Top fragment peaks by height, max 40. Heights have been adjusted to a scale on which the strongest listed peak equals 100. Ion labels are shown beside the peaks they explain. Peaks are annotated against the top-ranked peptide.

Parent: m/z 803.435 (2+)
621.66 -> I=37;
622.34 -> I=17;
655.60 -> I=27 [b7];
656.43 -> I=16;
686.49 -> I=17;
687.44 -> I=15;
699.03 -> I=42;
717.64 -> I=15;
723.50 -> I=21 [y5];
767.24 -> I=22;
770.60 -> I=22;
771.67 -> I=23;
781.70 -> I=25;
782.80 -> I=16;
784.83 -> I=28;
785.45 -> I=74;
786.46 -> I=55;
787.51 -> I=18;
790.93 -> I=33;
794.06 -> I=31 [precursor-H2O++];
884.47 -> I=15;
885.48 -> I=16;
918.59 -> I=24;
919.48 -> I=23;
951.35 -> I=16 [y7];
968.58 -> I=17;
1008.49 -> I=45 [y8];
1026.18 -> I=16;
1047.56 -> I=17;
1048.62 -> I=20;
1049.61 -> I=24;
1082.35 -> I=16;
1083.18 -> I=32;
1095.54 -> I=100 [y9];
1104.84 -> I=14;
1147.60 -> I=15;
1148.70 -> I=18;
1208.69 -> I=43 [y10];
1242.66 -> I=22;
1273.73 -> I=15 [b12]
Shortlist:
  VGQIISGEVYQVWK | 0.99
Modifications: none
Calculated mass: 1604.8562 Da
Cleavages seen: 6 of 13
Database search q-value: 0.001
Observed mass: 1604.855 Da

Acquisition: Protein digestion was performed with trypsin. Instrument: LTQ Orbitrap Velos (fragmentation by CID). Fragment tolerance: 0.5 m/z.